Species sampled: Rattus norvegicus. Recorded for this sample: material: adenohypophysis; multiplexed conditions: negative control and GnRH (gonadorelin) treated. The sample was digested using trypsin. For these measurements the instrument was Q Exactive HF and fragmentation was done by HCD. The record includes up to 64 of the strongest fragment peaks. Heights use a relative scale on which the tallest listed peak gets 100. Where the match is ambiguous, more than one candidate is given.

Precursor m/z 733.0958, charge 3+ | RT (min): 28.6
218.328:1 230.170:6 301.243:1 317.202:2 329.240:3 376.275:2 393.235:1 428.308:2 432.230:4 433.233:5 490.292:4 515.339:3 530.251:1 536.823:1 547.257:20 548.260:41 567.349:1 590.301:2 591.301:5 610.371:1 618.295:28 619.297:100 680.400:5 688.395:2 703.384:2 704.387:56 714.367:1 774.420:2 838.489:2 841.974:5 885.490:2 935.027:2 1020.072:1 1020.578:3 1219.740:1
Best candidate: (+229.16)-VVSPPEPEK(+229.16)EEAAK(+229.16) (90%)
Formula: C90[13C]12H168N19[15N]3O30 | Calculated monoisotopic mass: 2196.2610 Da | Precursor error: +2.1 ppm | Matched intensity: 11% | Bonds covered: 6 of 13 | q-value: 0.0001 | Protein: Cell cycle and apoptosis regulator 2 (Ccar2, F1LM55) | Protein's organism: Rattus norvegicus | Measured neutral mass: 2196.266 Da
What each peak is:
ion	m/z
y_1	376.275
y_6 2+	567.349
y_8 2+	680.400
y_11 2+	841.974
y_12 2+	885.490
y_13 2+	935.027
b_1	329.240
b_2	428.308
b_3	515.339
b_6	838.489
a_1	301.243
whole tag	230.170